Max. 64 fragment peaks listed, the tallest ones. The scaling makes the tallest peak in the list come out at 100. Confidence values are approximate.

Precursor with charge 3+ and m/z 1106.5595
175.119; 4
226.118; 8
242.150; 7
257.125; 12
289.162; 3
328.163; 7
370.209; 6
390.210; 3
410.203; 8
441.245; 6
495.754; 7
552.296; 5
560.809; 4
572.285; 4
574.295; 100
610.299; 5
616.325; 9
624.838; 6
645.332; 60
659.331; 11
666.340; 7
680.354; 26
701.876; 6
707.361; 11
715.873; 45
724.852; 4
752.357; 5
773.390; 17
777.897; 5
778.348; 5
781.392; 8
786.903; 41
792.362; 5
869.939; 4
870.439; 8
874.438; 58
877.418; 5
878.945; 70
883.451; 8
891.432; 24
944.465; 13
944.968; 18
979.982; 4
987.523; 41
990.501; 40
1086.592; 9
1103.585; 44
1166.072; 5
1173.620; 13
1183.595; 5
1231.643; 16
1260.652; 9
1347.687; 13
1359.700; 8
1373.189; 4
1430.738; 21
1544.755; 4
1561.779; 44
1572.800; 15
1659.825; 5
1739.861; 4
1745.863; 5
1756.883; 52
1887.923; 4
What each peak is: 175.119 (y1); 226.118 (internal PQ); 242.150 (internal IQ); 257.125 (internal QQ); 289.162 (y2); 328.163 (internal QQA); 370.209 (internal IQQ); 390.210 (y3); 410.203 (internal PSPQ); 441.245 (internal IQQA); 495.754 (b9^2); 552.296 (b10^2); 574.295 (y5); 616.325 (b11^2); 645.332 (y6); 680.354 (b12^2); 707.361 (b13-17^2); 715.873 (b13^2); 773.390 (y7); 777.897 (y15-18^2); 781.392 (b14^2); 786.903 (y15^2); 792.362 (b7); 869.939 (y17-18^2); 870.439 (y17-17^2); 874.438 (y8); 878.945 (y17^2); 891.432 (b8); 944.465 (y18^2); 944.968 (y18^2 13C); 979.982 (y19^2); 987.523 (y9); 990.501 (b9); 1086.592 (y10); 1103.585 (b10); 1166.072 (b22^2); 1173.620 (y11); 1231.643 (b11); 1260.652 (y12); 1347.687 (y13); 1359.700 (b12); 1430.738 (b13); 1544.755 (b14-17); 1561.779 (b14); 1572.800 (y15); 1659.825 (y16); 1739.861 (y17-17); 1745.863 (b16); 1756.883 (y17); 1887.923 (y18)
Assignment: LPNHDTNVVIQQAMPSPQSSSVITQAPSTNR
Estimated confidence: 0.99
Calculated mass: 3316.6470 Da
Mass error: +2.9 ppm
Intensity explained: 92%
Species: Homo sapiens
Observed mass: 3316.657 Da
Residues whose order the peaks leave open: L1-N7, P17-Q18, P27-S28

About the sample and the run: Sample: Homo sapiens. Sample details: strain: U2OS; material: cells; extract: SUMO-modified peptides enriched; method: Q Exactive HF, unfractionated; fraction: unfractionated. Protein cleavage by trypsin. The spectra were recorded with HCD fragmentation.